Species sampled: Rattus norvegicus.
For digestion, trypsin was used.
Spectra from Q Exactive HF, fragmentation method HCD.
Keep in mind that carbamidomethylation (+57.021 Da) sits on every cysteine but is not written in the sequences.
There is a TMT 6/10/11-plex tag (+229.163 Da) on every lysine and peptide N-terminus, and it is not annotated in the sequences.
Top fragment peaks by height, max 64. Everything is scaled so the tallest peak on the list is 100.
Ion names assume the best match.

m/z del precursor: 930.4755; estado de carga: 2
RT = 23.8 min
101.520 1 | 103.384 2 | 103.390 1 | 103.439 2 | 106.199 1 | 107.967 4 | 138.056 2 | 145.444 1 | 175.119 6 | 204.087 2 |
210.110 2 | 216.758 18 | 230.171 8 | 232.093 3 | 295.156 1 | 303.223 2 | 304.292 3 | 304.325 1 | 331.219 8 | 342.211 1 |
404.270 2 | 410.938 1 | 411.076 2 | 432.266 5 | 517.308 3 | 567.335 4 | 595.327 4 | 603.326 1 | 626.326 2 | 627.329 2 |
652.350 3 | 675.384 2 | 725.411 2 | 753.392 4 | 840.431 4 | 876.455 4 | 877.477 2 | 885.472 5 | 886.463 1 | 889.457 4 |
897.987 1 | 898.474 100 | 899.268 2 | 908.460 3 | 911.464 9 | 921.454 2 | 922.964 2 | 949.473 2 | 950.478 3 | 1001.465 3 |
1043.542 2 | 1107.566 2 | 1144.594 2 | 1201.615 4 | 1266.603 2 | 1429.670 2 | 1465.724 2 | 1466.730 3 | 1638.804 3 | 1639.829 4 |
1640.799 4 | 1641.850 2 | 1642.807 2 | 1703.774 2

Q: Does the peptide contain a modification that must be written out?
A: Yes, the peptide is modified: oxidation on M10.

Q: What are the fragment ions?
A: 175.12: y1 +R; 517.31: y5; 949.47: y9; 331.22: b1 +T; 432.27: b2 +T; 595.33: b3 +Y; 652.35: b4 +G; 753.39: b5 +T; 840.43: b6 +S; 911.46: b7 +A; 342.21: y3-NH3; 885.47: y9-CH4SO; 1043.54: y11-CH4SO; 1144.59: y12-CH4SO; 1201.62: y13-CH4SO; 1465.72: y15-CH4SO; 303.22: a1; 404.27: a2; 567.34: a3; 898.47: precursor-CH4SO++; 921.45: precursor-H2O++; 230.17: intact tag; 950.48: y9 M+1; 1466.73: y15-CH4SO M+1

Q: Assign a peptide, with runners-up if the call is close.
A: TTYGTSAPSM(+15.99)TSAALR
Certainty: 0.99

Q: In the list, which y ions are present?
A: y1, y5 and y9.

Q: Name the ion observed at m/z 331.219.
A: The peak at m/z 331.219 is assigned to b1, which represents the first residue (T), charge 1+.

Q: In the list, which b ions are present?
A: b1, b2, b3, b4, b5, b6 and b7.

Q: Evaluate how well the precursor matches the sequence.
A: Using the theoretical m/z of 930.4722, one obtains an error of +3.6 ppm.